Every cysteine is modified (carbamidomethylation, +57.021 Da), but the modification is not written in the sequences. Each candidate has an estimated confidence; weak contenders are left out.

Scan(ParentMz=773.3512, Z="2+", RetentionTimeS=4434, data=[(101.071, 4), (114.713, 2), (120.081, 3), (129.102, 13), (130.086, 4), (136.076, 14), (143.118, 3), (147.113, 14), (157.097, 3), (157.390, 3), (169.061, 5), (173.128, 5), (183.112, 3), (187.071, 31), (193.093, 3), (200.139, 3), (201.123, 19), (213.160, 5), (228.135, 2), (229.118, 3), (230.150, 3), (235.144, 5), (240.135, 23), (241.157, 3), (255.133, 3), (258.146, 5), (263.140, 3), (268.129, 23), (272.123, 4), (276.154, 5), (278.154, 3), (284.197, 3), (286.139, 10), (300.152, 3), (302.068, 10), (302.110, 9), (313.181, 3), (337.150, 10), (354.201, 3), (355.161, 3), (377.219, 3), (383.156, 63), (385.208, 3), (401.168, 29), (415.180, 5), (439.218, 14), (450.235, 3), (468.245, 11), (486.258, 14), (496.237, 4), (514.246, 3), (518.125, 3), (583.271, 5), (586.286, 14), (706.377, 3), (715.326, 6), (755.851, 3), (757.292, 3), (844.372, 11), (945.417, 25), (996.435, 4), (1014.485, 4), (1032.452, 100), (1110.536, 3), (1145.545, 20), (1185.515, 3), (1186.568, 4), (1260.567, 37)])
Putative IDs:
#1 EGVDISTEEFYEK (confidence 99%)
Mods: none; Elemental formula: C68H100N14O27; Mass error: -0.3 ppm; Share of listed intensity explained: 76%; Backbone bonds with an ion: 11 of 12; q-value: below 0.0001; Precursor neutral mass: 1544.688 Da
Assigned peaks: y1 147.113, y2 276.154, y3 439.218, y4 586.286, y5 715.326, y6 844.372, y7 945.417, y8 1032.452, y9 1145.545, y10 1260.567, b2 187.071, b3 286.139, b4 401.168, b5 514.246, y1-H2O 129.102, y1-NH3 130.086, b2-H2O 169.061, b3-H2O 268.129, b4-H2O 383.156, b5-H2O 496.237, b6-H2O 583.271, a3 258.146, a5 486.258, int GV 157.097, int IS-CO 173.128, int IS-H2O 183.112, int IS 201.123, int DI 229.118, int GVD 272.123, int GVDI 385.208, immonium F 120.081, immonium Y 136.076

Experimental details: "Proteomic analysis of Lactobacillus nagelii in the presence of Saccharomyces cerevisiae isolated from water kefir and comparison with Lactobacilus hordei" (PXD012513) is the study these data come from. Experimental condition: organism: Liquorilactobacillus hordei; strain: TMW 1.1822; material: whole culture cells; treatment: none (single culture); time: 10 hour; medium: water kefir medium. Digest: trypsin. Instrument used: Q Exactive HF. Fragmentation used: HCD.